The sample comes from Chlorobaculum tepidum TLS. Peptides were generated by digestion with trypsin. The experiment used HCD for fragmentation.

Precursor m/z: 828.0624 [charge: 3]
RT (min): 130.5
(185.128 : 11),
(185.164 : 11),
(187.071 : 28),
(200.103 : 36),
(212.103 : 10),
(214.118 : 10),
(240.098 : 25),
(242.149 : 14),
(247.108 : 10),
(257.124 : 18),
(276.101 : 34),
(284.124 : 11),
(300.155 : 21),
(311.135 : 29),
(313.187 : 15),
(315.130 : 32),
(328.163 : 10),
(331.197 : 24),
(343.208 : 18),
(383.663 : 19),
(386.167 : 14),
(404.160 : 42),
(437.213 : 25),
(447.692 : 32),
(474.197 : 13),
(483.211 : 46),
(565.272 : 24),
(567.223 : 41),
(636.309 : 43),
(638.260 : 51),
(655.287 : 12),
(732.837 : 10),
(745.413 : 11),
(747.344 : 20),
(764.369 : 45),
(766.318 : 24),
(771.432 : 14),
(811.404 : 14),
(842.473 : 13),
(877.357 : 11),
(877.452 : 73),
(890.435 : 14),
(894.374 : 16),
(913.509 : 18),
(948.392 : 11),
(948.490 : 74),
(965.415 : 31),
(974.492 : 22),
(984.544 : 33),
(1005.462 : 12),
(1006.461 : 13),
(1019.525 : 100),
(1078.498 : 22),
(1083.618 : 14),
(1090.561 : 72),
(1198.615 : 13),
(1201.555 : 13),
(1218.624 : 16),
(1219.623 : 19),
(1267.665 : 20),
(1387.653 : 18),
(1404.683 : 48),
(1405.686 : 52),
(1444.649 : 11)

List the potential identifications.
M[+15.9949]QQYAQQAIGEQAAALQAQFDR, firm, 99%

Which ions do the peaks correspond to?
185.128 -> internal-AI, 187.071 -> internal-GE, 200.103 -> internal-AQ, 212.103 -> b2-CH4SO, 214.118 -> internal-AAA, 242.149 -> internal-LQ, 257.124 -> internal-QQ, 276.101 -> b2, 300.155 -> internal-IGE, 313.187 -> internal-QAI, 315.130 -> internal-GEQ, 328.163 -> internal-AQQ, 386.167 -> internal-GEQA, 404.160 -> b3, 437.213 -> y3, 565.272 -> y4, 567.223 -> b4, 636.309 -> y5, 638.260 -> b5, 747.344 -> y6-NH3, 764.369 -> y6, 766.318 -> b6, 877.357 -> b7-NH3, 877.452 -> y7, 894.374 -> b7, 948.392 -> b8-NH3, 948.490 -> y8, 965.415 -> b8, 1019.525 -> y9, 1078.498 -> b9, 1090.561 -> y10, 1218.624 -> y11, 1219.623 -> y11 13C, 1387.653 -> y13-NH3, 1404.683 -> y13, 1405.686 -> y13 13C